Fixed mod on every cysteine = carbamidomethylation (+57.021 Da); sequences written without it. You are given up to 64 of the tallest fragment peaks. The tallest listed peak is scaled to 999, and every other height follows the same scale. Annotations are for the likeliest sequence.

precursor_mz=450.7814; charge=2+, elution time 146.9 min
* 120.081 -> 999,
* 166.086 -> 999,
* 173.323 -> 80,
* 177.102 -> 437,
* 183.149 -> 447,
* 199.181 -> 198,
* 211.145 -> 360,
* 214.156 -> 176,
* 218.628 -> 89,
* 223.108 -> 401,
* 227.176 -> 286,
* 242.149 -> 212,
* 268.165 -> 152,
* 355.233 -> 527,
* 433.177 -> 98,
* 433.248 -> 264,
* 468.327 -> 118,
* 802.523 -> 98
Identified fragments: immonium F 120.081; y1+ 166.086; b3+ 355.233; int LP-CO 183.149; y2+ 223.108; int LP 211.145; b2+ 227.176; y4+ 433.248; int LQ 242.149; a2+ 199.181; int LQ-CO 214.156; int PLG 268.165
Best match: LLQLPLGF
Confidence in the match: high, 99%
PTMs: none; Calculated monoisotopic mass: 899.5480 Da; Precursor mass error: +0.2 ppm; Matched intensity: 85%; Source protein: N-acetylmuramoyl-L-alanine amidase (PGLYRP2, Q96PD5); Species: Homo sapiens; Observed mass: 899.548 Da

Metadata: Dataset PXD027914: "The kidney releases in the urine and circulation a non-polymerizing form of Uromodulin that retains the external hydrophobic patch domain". The sample was taken from Homo sapiens. The sample: material: urine; method: Orbitrap Exploris 480, FAIMS 3 compensation voltages, 180 min gradient. Cleavage enzyme: trypsin. How were the ions fragmented? By HCD.